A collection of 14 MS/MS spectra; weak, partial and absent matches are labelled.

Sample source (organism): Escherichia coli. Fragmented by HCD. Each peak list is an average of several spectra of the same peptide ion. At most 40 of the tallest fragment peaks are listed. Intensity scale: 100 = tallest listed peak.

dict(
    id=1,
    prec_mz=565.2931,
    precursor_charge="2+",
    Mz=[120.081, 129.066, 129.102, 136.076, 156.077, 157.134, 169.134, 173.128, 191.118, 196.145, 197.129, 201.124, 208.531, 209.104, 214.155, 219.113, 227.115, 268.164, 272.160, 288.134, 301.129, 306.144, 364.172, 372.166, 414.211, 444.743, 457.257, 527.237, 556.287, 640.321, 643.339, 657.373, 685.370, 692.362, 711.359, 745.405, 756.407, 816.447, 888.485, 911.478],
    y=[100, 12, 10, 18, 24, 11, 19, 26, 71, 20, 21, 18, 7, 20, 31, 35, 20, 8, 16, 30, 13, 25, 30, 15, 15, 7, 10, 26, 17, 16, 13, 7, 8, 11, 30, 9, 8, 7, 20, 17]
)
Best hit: AFSLAIYHAH (0.99)
Elemental formula: C54H76N14O13 | Theoretical neutral mass: 1128.5716 Da | Organism: Escherichia coli
Peak labels: 120.081 Imm-F; 191.118 a2; 219.113 b2; 364.172 y3; 711.359 y6; 288.134 b3-H2O; 527.237 y4; 173.128 int. SL-CO; 306.144 b3; 156.077 y1; 209.104 y2-H2O; 227.115 y2; 201.124 int. SL; 136.076 Imm-Y; 911.478 y8; 556.287 parent-H2O^2+; 640.321 y5; 272.160 int. SLA; 372.166 int. YHA; 414.211 int. IYH; 301.129 int. YH

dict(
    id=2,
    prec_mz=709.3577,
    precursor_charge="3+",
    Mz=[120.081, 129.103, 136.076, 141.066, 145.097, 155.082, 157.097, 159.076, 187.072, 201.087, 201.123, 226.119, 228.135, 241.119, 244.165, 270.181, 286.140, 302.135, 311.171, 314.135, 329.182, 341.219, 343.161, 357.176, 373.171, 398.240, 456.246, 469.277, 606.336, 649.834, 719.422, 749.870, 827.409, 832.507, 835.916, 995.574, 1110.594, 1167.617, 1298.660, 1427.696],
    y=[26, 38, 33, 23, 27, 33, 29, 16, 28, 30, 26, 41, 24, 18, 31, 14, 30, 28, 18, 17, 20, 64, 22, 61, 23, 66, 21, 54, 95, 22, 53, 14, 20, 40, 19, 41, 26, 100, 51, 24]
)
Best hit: ADIGVATAEMGDYLIHAGPPK (0.99)
Elemental formula: C94H148N24O30S | Theoretical neutral mass: 2125.0514 Da
Peak labels: 1167.617 y11; 606.336 y6; 398.240 y4; 341.219 y3; 357.176 b4; 469.277 y5; 719.422 y7; 1298.660 y12; 226.119 int. AGP; 995.574 y9; 832.507 y8; 129.103 y1-H2O; 155.082 int. GP; 136.076 Imm-Y; 244.165 y2; 286.140 int. DIG; 201.087 int. AE; 157.097 int. GV; 187.072 b2; 302.135 int. TAE; 1110.594 y10; 228.135 int. GVA; 1427.696 y13; 373.171 int. ATAE; 649.834 y12^2+; 456.246 b5; 329.182 a4; 827.409 y16-NH3^2+; 835.916 y16^2+; 159.076 a2; 270.181 int. IGV; 749.870 y14^2+

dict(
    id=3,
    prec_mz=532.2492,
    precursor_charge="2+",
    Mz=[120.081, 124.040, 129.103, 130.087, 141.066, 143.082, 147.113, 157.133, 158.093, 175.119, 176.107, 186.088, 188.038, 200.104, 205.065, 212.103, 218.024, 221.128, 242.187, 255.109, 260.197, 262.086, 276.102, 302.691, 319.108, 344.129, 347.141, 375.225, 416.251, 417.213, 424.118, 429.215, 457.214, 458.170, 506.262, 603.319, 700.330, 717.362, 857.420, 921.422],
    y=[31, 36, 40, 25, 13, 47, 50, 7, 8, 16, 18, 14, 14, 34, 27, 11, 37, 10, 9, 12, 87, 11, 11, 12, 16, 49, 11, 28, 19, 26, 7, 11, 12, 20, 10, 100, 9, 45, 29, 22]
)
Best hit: AAGM(+15.99)NPMDLK (0.99)
Elemental formula: C43H74N12O15S2 | Theoretical neutral mass: 1062.4838 Da | Organism: Escherichia coli
Peak labels: 603.319 y5; 260.197 y2; 147.113 y1; 344.129 int. PMD; 143.082 b2; 717.362 y6; 129.103 y1-H2O; 200.104 b3; 857.420 y8-CH4SO; 375.225 y3; 205.065 int. GM(+15.99); 130.087 y1-NH3; 921.422 y8; 458.170 int. NPMD; 319.108 int. GM(+15.99)N; 457.214 int. PMDL; 262.086 int. M(+15.99)N; 276.102 int. AGM(+15.99); 212.103 int. NP; 347.141 b4; 506.262 y4; 242.187 y2-H2O; 700.330 y6-NH3

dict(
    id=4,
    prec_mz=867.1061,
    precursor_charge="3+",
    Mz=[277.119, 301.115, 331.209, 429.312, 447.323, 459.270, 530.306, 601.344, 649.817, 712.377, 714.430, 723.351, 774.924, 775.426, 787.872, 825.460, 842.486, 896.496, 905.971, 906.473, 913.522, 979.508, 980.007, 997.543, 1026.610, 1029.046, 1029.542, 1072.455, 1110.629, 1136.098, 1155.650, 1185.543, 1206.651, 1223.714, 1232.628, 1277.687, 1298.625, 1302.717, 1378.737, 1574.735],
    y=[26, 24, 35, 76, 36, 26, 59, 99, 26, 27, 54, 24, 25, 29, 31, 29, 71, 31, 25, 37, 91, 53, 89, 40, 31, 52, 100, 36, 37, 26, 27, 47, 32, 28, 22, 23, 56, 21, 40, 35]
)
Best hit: AAN(+0.98)AN(+0.98)VVFFDGITAGEKDFSALIAR (0.90)
Elemental formula: C117H179N29O38 | Theoretical neutral mass: 2598.2966 Da | Organism: Escherichia coli
Peak labels: 1029.542 y19^2+ iso1; 980.007 y18^2+ iso1; 979.508 y18^2+; 1029.046 y19^2+; 1378.737 y13; 906.473 y17^2+ iso1; 1206.651 y11; 775.426 y15^2+ iso1; 1136.098 y21^2+; 905.971 y17^2+; 774.924 y15^2+; 1277.687 y12

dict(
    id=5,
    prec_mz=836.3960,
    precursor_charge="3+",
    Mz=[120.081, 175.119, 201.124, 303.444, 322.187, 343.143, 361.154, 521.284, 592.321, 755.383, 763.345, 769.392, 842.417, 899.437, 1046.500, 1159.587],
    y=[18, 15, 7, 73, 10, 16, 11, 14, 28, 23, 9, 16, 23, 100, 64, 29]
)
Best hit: AGMTIN(+0.98)PTN(+0.98)WLM(+15.99)LFGSYAQAFR (0.85)
Elemental formula: C114H167N27O33S2 | Theoretical neutral mass: 2506.1661 Da
Peak labels: 899.437 y8; 1046.500 y9; 1159.587 y10; 592.321 y5; 842.417 y7; 755.383 y6; 120.081 Imm-F; 343.143 b4-H2O; 175.119 y1; 521.284 y4; 361.154 b4; 322.187 y2

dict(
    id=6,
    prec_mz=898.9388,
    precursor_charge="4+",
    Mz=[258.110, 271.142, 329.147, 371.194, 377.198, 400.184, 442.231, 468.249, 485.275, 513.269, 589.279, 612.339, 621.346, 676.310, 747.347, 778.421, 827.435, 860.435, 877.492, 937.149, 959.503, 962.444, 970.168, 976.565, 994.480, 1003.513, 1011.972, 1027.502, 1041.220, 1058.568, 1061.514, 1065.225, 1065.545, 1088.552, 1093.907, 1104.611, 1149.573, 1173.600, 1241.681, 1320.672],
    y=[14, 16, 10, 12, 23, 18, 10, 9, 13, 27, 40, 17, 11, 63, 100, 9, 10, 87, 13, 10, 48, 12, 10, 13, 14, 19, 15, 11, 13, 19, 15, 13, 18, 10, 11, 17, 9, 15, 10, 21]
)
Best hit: AAGAELVGMEDLADQIKKGEMN(+0.98)FDVVIASPDAMR (0.90)
Elemental formula: C153H250N40O53S3 | Theoretical neutral mass: 3591.7259 Da | Organism: Escherichia coli
Peak labels: 747.347 y7; 860.435 y8; 676.310 y6; 959.503 y9; 589.279 y5; 513.269 b6; 377.198 y3; 1320.672 y12; 1058.568 y10; 400.184 b5; 612.339 b7; 271.142 b4; 1173.600 y11; 258.110 int. GAE; 994.480 y27^3+; 485.275 a6; 371.194 int. GAEL; 1027.502 y28^3+; 329.147 int. AGAE

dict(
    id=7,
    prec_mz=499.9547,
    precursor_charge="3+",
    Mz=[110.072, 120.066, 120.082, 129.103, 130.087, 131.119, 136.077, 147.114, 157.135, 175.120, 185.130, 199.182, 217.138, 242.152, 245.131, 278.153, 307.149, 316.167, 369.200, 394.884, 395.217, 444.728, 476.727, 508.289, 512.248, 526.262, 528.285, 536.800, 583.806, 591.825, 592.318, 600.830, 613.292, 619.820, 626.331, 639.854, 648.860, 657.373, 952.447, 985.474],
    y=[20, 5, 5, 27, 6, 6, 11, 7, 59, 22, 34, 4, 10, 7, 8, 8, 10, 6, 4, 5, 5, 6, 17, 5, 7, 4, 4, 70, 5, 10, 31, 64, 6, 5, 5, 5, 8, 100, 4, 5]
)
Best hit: ALLQGLQEEGRKR (0.90)
Elemental formula: C63H112N22O20 | Theoretical neutral mass: 1496.8423 Da | Organism: Escherichia coli
Peak labels: 657.373 y11^2+; 536.800 y9^2+; 600.830 y10^2+; 157.135 a2; 185.130 b2; 592.318 y10-NH3^2+; 175.120 y1; 591.825 y10-H2O^2+; 648.860 y11-NH3^2+; 242.152 int. LQ; 508.289 y8^2+; 528.285 y9-NH3^2+

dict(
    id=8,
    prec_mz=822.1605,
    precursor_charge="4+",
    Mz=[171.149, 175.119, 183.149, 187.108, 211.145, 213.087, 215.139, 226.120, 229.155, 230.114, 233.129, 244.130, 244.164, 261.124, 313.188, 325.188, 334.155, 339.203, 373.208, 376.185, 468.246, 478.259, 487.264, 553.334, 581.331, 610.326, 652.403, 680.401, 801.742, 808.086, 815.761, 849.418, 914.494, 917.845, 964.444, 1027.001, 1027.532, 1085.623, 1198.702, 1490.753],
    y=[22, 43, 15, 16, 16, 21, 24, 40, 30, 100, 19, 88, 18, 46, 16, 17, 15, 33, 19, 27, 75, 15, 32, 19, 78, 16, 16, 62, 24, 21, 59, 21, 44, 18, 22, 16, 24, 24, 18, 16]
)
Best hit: AIDQVRAEGQQLVN(+0.98)QAMGGILQDSINEMGAK (0.60)
Peak labels: 964.444 y9; 849.418 y8

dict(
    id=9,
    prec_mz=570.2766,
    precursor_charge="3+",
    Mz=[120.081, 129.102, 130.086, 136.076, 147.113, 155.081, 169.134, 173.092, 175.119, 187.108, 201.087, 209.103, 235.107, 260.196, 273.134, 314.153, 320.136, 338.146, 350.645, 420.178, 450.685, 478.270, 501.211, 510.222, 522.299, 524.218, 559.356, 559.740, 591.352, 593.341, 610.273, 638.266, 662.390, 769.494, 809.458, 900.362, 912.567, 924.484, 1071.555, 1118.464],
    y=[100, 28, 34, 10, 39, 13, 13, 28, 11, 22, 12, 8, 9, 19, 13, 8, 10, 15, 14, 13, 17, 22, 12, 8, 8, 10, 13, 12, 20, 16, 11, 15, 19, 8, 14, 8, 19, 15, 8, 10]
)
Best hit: AEHYHFDFALSMIK (0.99)
Elemental formula: C80H113N19O21S | Theoretical neutral mass: 1707.8079 Da | Organism: Escherichia coli
Peak labels: 120.081 Imm-F; 147.113 y1; 130.086 y1-NH3; 173.092 a2; 129.102 y1-H2O; 478.270 y4; 591.352 y5; 662.390 y6; 260.196 y2; 450.685 b7^2+; 338.146 b3; 638.266 b5; 924.484 y8; 809.458 y7; 501.211 b4; 201.087 b2; 559.740 b9^2+; 610.273 a5; 1118.464 b9; 136.076 Imm-Y; 320.136 b3-H2O; 524.218 b8^2+; 1071.555 y9; 900.362 b7

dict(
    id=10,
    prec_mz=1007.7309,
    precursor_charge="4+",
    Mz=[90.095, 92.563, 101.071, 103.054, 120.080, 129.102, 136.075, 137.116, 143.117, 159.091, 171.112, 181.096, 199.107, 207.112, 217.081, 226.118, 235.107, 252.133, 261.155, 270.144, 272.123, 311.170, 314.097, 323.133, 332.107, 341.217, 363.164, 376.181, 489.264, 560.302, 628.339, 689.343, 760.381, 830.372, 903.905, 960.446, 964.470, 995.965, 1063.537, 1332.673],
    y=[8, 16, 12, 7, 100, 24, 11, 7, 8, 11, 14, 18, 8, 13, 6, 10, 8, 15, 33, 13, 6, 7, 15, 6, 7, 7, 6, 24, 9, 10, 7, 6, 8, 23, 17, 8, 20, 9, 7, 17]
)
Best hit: AADNKKPVNSWTCEDFLAVDESFQPTAVGFAEALN(+0.98)NK (0.85); else AADNKKPVNSWTCEDFLAVDESFQPTAVGFAEALNN(+0.98)K (0.05)
Localization is not certain.
Elemental formula: C178H267N45O60S | Theoretical neutral mass: 4026.8946 Da | Organism: Escherichia coli
Peak labels (first sequence): 120.080 Imm-F; 261.155 y2; 376.181 y3; 129.102 y1-H2O; 830.372 b15^2+; 964.470 y9; 181.096 int. PT-H2O; 903.905 b16^2+; 1332.673 y13; 252.133 int. PTA-H2O; 314.097 int. DES-H2O; 171.112 int. AV; 207.112 int. SF-CO; 270.144 int. PTA; 101.071 Imm-Q; 159.091 Imm-W; 226.118 int. QP; 560.302 y5; 489.264 y4; 995.965 b18^2+; 960.446 b17^2+; 199.107 int. PT; 760.381 y7; 235.107 int. SF; 143.117 int. AV-CO; 332.107 int. DES; 1063.537 y10; 628.339 b6; 311.170 int. PVN; 272.123 int. AEA; 689.343 y6; 363.164 int. SFQ; 217.081 int. ES

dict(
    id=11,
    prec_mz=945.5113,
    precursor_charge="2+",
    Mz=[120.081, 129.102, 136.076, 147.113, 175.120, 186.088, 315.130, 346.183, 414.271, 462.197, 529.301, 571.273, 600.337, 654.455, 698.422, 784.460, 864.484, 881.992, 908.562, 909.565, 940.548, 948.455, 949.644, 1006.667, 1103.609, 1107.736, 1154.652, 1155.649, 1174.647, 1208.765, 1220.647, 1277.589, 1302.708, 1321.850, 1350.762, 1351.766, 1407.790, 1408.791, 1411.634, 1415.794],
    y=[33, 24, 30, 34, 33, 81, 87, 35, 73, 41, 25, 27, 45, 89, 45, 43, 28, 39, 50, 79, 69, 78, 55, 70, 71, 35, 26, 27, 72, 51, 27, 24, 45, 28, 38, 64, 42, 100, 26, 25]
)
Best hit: AGPGSLGPVN(+0.98)MPIPVVIDR (0.90)
Elemental formula: C84H140N22O25S | Theoretical neutral mass: 1889.0081 Da | Organism: Escherichia coli
Peak labels: 908.562 y8; 698.422 y6; 1407.790 y13; 1350.762 y12; 175.120 y1; 1155.649 y10 iso1; 1154.652 y10

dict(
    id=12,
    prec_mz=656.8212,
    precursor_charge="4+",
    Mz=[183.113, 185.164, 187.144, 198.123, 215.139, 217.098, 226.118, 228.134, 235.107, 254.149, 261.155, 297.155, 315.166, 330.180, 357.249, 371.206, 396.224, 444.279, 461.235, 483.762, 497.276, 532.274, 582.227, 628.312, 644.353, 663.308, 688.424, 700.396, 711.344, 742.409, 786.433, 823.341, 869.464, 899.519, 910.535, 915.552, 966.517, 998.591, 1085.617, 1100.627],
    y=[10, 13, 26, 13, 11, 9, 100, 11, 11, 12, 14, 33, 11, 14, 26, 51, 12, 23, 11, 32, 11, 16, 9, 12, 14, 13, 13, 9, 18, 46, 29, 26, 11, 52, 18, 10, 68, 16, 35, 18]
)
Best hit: ALPAGSLAMIVGGHSQDPVC(+57.02)MAAENK (0.60)
Peak labels: 823.341 y7; 532.274 y5; 261.155 y2; 663.308 y6; 497.276 b6; 461.235 y4

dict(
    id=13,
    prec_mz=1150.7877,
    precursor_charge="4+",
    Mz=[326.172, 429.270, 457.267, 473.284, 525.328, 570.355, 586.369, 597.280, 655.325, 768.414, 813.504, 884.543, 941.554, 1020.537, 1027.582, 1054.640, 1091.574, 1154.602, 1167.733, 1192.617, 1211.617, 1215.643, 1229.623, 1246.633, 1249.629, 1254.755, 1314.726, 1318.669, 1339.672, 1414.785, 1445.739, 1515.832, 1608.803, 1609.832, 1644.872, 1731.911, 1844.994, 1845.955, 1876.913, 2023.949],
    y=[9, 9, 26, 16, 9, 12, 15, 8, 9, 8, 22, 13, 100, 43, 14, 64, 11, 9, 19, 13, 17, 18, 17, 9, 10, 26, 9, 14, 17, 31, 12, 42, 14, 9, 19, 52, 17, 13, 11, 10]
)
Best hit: AANEVGAWVIHYSTDYVFPGN(+0.98)GDMPWLETDATAPLNVYGETK (0.60)
Peak labels: 1020.537 y9; 1608.803 y15; 1192.617 y11; 1091.574 y10; 1876.913 b17; 2023.949 b18; 1609.832 y15 iso1; 1246.633 y12-NH3; 597.280 y5

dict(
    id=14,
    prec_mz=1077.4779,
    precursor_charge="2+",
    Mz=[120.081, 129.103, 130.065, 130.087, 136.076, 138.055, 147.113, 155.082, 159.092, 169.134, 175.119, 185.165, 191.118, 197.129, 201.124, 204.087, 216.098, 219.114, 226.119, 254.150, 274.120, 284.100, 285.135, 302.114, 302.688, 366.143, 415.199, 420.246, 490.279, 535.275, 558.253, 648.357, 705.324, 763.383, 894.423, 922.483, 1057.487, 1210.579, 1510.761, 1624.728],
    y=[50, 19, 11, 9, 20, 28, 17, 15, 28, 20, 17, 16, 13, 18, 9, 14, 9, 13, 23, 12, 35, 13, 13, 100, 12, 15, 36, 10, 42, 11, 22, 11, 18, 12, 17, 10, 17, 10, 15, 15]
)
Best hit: AFM(+15.99)SEGFTSFSQIFHSSDL (0.60)
Peak labels: 120.081 Imm-F; 558.253 y5; 705.324 y6; 366.143 b3; 219.114 b2; 191.118 a2